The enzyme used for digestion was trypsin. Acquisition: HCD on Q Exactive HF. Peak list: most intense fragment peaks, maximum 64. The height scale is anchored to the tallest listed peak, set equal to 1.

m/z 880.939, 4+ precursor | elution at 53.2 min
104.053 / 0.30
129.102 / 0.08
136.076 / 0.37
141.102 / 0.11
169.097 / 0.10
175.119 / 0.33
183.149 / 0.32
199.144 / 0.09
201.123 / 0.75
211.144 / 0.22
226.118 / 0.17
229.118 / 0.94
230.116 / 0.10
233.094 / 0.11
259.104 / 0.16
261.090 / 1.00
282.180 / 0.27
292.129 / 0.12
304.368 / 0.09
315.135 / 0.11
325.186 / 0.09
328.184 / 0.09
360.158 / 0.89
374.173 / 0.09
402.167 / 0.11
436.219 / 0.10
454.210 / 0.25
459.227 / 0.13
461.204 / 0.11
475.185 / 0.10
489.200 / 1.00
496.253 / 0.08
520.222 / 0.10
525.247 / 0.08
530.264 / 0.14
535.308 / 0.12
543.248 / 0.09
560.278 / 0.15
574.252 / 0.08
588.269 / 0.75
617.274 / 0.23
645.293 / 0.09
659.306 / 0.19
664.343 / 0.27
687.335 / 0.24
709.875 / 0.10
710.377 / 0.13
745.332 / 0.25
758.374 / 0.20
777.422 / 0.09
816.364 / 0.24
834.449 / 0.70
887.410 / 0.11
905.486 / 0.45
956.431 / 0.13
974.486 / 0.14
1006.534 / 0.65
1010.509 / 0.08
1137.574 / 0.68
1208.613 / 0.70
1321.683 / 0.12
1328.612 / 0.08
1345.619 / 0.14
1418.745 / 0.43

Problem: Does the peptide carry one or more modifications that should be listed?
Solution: None.

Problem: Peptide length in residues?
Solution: Its length is 34 residues.

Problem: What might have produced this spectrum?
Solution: DIMEVVAPAGPMYQAGTLSGNPLAMTAGIETMKR
Confidence: confident, 99%

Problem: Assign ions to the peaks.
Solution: immonium M = 104.053, immonium Y = 136.076, internal-AP-CO = 141.102, internal-AP = 169.097, y1 = 175.119, internal-PL-CO = 183.149, internal-VV = 199.144, a2 = 201.123, internal-PL = 211.144, internal-PAG = 226.118, b2 = 229.118, internal-MT = 233.094, internal-SGN = 259.104, internal-ME = 261.090, internal-PLA = 282.180, internal-YQ = 292.129, internal-NPL = 325.186, internal-EVV = 328.184, b3 = 360.158, internal-IME = 374.173, internal-PAGPM = 454.210, internal-MEVV = 459.227, a4 = 461.204, b4 = 489.200, internal-PMYQ = 520.222, a5 = 560.278, b5 = 588.269, internal-PAGPMY = 617.274, y5 = 664.343, b6 = 687.335, y13(2+) = 709.875, y13(2+)+i = 710.377, b7 = 758.374, y6 = 777.422, y7 = 834.449, y8 = 905.486, y9 = 1006.534, y10 = 1137.574, y11 = 1208.613, y12 = 1321.683, y13 = 1418.745